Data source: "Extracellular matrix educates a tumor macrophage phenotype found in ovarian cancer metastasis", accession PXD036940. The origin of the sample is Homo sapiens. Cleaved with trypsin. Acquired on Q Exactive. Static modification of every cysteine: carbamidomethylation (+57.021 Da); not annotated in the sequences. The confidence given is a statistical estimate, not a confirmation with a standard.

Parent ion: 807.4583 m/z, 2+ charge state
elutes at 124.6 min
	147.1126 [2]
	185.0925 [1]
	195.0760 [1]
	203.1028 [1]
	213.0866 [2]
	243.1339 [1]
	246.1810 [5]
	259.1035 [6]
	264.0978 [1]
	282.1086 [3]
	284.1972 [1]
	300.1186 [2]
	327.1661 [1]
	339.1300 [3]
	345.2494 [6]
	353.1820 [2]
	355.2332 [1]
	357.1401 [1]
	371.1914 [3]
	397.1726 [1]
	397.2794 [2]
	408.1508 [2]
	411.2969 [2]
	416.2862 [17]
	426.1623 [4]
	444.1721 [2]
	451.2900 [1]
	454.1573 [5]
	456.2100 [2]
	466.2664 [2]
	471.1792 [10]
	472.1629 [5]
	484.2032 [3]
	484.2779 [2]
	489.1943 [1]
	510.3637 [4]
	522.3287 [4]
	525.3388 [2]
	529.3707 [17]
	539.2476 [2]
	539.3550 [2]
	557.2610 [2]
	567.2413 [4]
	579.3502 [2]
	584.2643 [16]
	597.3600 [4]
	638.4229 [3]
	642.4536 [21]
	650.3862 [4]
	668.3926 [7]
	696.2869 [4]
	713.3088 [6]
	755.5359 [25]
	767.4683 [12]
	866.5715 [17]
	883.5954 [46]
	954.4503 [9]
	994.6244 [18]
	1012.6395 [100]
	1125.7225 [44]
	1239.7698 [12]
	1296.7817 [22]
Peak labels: y1+ +K 147.1126, y2+ +V 246.1810, y3+ +V 345.2494, y4+ +A 416.2862, y5+ +L 529.3707, y6+ +L 642.4536, y7+ +L 755.5359, y8+ +Q 883.5954, y9+ +E 1012.6395, y10+ +L 1125.7225, y11+ +N 1239.7698, y12+ +G 1296.7817, b5+ 489.1943, y8-NH3+ 866.5715, y9-H2O+ 994.6244, b2-H2O+ 213.0866, b3-H2O+ 300.1186, b4-H2O+ 357.1401, b5-H2O+ 471.1792, b5-NH3+ 472.1629, b6-H2O+ 584.2643, b7-H2O+ 713.3088, b9-H2O+ 954.4503, a2+ 203.1028, int(LE) 243.1339, int(SGN) 259.1035, int(LAV) 284.1972, int(LEQ-H2O) 353.1820, int(QLL) 355.2332, int(LEQ) 371.1914, int(LLAV) 397.2794, int(LLLA) 411.2969, int(LEQL) 484.2779
Match: ETSGNLEQLLLAVVK
Match probability: 0.99
PTMs: none
Molecular formula: C71H124N18O24
Intensity explained: 83%
Backbone bonds with an ion: 12 of 14
Source protein: Annexin A5 (ANXA5, P08758)
Species: Homo sapiens
Stretches of unproven order: E1-S3